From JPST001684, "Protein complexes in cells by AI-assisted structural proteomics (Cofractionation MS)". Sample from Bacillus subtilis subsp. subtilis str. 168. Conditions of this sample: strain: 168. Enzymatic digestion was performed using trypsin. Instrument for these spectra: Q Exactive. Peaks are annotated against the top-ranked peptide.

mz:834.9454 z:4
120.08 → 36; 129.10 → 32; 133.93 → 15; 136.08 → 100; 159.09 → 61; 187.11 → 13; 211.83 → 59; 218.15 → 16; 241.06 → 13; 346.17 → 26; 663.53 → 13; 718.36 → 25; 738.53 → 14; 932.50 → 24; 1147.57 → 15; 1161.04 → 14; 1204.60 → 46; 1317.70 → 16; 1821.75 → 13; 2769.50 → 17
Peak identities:
120.08	imm. F
129.10	y1-18
136.08	imm. Y
187.11	internal VS
218.15	y2
718.36	y6
932.50	y8
1147.57	y10
1204.60	y11
1317.70	y12
Best hit: FDKENKPGVSNLLTIYSILGNTTIEELEAK
Chance of being right: 0.60
Other contenders: another sequence or form (prob. 0.40)
Neutral mass: 3335.752 Da